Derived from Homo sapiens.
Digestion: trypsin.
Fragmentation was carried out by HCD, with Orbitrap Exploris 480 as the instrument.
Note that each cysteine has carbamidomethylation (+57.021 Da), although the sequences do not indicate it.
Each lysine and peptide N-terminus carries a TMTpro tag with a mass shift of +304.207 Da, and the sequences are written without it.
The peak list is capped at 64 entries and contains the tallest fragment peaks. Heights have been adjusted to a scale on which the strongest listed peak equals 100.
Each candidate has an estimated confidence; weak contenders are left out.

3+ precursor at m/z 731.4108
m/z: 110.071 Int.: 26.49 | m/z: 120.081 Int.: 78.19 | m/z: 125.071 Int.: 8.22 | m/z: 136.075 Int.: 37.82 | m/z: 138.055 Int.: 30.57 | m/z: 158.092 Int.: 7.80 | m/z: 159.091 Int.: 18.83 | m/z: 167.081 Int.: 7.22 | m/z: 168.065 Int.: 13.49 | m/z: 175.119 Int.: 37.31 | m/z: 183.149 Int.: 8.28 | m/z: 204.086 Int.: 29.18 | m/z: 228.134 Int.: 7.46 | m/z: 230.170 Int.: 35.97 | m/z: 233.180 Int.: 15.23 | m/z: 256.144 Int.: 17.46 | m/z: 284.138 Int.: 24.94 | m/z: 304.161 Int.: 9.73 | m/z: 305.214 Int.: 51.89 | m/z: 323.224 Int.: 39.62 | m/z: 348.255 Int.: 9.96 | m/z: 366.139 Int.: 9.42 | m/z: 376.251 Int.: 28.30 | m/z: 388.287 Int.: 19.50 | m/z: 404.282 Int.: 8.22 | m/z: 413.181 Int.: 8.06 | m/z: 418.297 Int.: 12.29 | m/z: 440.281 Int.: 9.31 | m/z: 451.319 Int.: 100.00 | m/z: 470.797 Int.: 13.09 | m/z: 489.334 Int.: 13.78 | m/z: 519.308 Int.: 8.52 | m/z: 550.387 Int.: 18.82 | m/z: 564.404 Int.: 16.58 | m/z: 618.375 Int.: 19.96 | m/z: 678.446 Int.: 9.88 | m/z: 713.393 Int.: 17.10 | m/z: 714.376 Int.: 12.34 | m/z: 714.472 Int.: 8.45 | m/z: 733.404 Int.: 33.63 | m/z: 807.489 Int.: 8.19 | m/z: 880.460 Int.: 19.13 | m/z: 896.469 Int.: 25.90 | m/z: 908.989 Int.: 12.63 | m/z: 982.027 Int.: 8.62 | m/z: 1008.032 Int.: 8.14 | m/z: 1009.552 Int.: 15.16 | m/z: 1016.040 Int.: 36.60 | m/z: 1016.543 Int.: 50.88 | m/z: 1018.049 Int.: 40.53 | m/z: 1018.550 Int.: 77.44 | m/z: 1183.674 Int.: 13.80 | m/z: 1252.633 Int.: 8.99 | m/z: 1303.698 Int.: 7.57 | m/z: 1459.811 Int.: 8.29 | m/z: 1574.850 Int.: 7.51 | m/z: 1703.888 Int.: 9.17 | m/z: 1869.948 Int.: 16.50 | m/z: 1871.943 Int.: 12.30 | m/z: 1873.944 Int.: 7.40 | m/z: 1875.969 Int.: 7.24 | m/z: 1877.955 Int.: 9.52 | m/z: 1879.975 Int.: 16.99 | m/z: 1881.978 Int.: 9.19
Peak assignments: immonium F at 120.081; immonium Y at 136.075; cleaved tag at 305.214; a1 at 348.255; b1 at 376.251; y1 at 451.319; y5^2 at 470.797; b2 at 489.334; b3 at 618.375; b4 at 733.404; b5 at 896.469; y12^2 at 908.989; b6 at 1009.552; y7 at 1183.674; b8 at 1252.633; y9 at 1459.811; y10 at 1574.850; y11 at 1703.888
Sequence: AIEDYINEFSVRK
P(correct): 0.98
Elemental formula: C87[13C]14H160N20[15N]4O29 | Calculated monoisotopic mass: 2191.2134 Da | Precursor error: -1.3 ppm | Share of listed intensity explained: 37% | Backbone bonds with an ion: 8 of 12 | From protein: Complement component C9 (C9, P02748) | Location: 497-509